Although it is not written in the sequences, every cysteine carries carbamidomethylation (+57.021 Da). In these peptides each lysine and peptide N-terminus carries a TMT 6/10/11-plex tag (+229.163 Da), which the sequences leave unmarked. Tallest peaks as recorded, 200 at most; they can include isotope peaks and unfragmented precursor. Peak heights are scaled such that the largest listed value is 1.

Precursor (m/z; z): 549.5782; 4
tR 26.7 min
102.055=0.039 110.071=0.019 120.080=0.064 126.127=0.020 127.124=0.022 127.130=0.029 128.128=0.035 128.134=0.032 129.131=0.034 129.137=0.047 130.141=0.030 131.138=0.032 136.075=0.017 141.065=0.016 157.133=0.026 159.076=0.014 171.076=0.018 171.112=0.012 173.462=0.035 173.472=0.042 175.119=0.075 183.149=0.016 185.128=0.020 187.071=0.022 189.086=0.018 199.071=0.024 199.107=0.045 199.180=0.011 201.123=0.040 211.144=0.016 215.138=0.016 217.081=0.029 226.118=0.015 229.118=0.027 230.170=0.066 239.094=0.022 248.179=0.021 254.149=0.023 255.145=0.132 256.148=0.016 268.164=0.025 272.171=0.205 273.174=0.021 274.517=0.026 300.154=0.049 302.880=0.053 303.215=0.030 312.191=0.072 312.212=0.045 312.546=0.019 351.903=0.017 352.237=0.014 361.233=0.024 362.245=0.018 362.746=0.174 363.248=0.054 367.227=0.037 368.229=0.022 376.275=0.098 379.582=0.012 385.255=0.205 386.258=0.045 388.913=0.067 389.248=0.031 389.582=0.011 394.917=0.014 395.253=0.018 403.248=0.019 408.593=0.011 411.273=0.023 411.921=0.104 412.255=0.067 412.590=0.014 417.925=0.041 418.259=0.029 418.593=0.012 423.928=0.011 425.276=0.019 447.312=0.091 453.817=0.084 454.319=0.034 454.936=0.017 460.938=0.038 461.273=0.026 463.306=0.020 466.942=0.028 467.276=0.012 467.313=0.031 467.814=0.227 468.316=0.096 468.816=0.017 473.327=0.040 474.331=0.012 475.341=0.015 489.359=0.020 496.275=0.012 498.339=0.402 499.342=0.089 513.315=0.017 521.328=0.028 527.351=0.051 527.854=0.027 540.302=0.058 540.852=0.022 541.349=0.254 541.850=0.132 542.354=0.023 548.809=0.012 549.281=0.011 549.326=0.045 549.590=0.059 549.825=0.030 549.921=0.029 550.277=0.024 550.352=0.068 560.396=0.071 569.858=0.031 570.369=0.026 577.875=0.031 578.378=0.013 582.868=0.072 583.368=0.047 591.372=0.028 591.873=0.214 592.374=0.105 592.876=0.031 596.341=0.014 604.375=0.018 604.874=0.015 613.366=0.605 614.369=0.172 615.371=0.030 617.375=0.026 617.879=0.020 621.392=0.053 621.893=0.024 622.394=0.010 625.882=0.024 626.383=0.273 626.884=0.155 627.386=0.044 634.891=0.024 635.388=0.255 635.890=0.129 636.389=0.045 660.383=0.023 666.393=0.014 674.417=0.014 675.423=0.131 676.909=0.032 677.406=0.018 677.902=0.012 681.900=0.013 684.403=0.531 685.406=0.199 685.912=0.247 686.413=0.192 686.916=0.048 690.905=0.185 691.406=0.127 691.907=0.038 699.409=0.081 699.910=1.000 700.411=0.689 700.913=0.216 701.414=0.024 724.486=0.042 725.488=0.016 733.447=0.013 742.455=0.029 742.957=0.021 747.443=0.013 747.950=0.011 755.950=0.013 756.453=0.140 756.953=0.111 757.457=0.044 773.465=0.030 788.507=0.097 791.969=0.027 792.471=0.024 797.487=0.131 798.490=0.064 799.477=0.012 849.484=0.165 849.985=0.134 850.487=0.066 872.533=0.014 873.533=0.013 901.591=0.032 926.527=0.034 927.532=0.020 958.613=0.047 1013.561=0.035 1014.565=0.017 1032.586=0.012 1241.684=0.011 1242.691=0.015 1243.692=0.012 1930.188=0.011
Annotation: 175.119: y1+, 272.171: y2+, 385.255: y3+, 498.339: y4+, 613.366: y5+, 684.403: y6+, 797.487: y7+, 926.527: y8+, 1013.561: y9+, 367.227: b1+, 724.486: b2+, 362.746: b2++, 411.273: b3++, 274.517: b3+++, 467.814: b4++, 312.212: b4+++, 541.349: b5++, 361.233: b5+++, 591.873: b6++, 394.917: b6+++, 635.388: b7++, 423.928: b7+++, 699.910: b8++, 466.942: b8+++, 756.453: b9++, 791.969: b10++, 849.484: b11++, 255.145: y2-NH3+, 596.341: y5-NH3+, 666.393: y6-H2O+, 582.868: b6-H2O++, 626.383: b7-H2O++, 690.905: b8-H2O++, 747.443: b9-H2O++, 157.133: int(LA-CO), 159.076: int(AD-CO), 171.076: int(TS-H2O), 183.149: int(PI-CO), 185.128: int(LA), 187.071: int(AD), 189.086: int(TS), 199.071: int(SE-H2O), 201.123: int(DI-CO), 211.144: int(PI), 217.081: int(SE), 229.118: int(DI), 300.154: int(LAD), 102.055: immonium E, 110.071: immonium H, 120.080: immonium F, 230.170: tag ion, 126.127: reporter, 127.124: reporter, 127.130: reporter, 128.128: reporter, 128.134: reporter, 129.131: reporter, 129.137: reporter, 130.141: reporter, 131.138: reporter, 256.148: y2-NH3+ 13C, 273.174: y2+ 13C, 312.546: b4+++ 13C, 363.248: b2++ 13C, 386.258: y3+ 13C, 395.253: b6+++ 13C, 467.276: b8+++ 13C, 468.316: b4++ 13C, 468.816: b4++ 13C2, 499.342: y4+ 13C, 541.850: b5++ 13C, 542.354: b5++ 13C2, 583.368: b6-H2O++ 13C, 592.374: b6++ 13C, 592.876: b6++ 13C2, 614.369: y5+ 13C, 615.371: y5+ 13C2, 626.884: b7-H2O++ 13C, 627.386: b7-H2O++ 13C2, 635.890: b7++ 13C, 636.389: b7++ 13C2, 685.406: y6+ 13C, 691.406: b8-H2O++ 13C, 691.907: b8-H2O++ 13C2, 700.411: b8++ 13C, 700.913: b8++ 13C2, 701.414: b8++ 13C3, 725.488: b2+ 13C, 747.950: b9-H2O++ 13C, 756.953: b9++ 13C, 757.457: b9++ 13C2, 792.471: b10++ 13C, 798.490: y7+ 13C, 849.985: b11++ 13C, 850.487: b11++ 13C2, 927.532: y8+ 13C, 1014.565: y9+ 13C
Rank 1: HKPIFTSELADIIPR
Certainty: 99%
Calculated mass: 2194.2880 Da; Precursor mass error: -1.9 ppm; Share of listed intensity explained: 73%; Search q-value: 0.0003; Protein: Voltage-gated chloride channel-like protein (CTHT_0070490, G0SHL8); Species: Chaetomium thermophilum; Order taken from the database: none

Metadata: Source organism: Thermochaetoides thermophila. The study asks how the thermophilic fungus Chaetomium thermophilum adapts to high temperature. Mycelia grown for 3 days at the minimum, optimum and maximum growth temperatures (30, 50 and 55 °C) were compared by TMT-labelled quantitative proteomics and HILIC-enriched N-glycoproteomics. The sample: strain: CGMCC 3.17990; material: mycelium; medium: CCM medium; time: 3 days growth; temperature: 30, 50 and 55 °C mixed in one TMT set; fraction: 1. The proteins were cleaved with trypsin. The instrument was Q Exactive Plus, and the fragmentation method was HCD.